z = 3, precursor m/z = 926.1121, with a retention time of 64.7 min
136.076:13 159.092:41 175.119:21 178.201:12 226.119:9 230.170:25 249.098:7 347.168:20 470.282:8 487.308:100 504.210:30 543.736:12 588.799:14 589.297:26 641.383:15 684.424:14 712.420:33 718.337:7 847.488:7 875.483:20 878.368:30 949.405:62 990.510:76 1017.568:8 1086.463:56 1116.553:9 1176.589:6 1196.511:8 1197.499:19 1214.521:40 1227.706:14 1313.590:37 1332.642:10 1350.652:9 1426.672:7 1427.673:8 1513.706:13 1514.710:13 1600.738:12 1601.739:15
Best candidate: K[TMT6plex]EPGAYDWSSIVQHAC[Carbamidomethyl]ELEGDR - very high
PTMs: a TMT 6/10/11-plex tag on K1 and carbamidomethylation on C16
Molecular formula: C117[13C]4H183N32[15N]O40S
Precursor error: +0.7 ppm
Cleavages seen: 17 of 21
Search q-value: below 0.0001
From protein: Indolethylamine N-methyltransferase (Inmt, P40936)
Residues: 101-122
Species: Mus musculus
Neutral mass: 2775.314 Da
Peak annotations: Imm-Y = 136.076; Imm-W = 159.092; y1 = 175.119; int. PGA = 226.119; tag ion = 230.170; y3 = 347.168; b2-NH3 = 470.282; b2 = 487.308; int. PGAYD = 504.210; y9++ = 543.736; b8++ = 588.799; y5 = 589.297; b4 = 641.383; a5 = 684.424; b5 = 712.420; y6 = 718.337; a6 = 847.488; b6 = 875.483; y7 = 878.368; y8 = 949.405; b7 = 990.510; y9 = 1086.463; b8 = 1176.589; y10-H2O = 1196.511; y10-NH3 = 1197.499; y10 = 1214.521; y11 = 1313.590; b10-H2O = 1332.642; b10 = 1350.652; y12 = 1426.672; y12 isotope = 1427.673; y13 = 1513.706; y13 isotope = 1514.710; y14 = 1600.738; y14 isotope = 1601.739

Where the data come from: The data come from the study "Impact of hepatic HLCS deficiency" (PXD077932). Species of origin: Mus musculus. The sample: run type: fraction series; material: liver; genotype: Hlcs floxed; time: 24 h fasted; tmt mix: eGFP-injected control and iCre-injected Hlcs liver knockout; fraction: 15. Digestion protease: trypsin. Spectra were acquired by HCD fragmentation; the instrument was Orbitrap Fusion Lumos.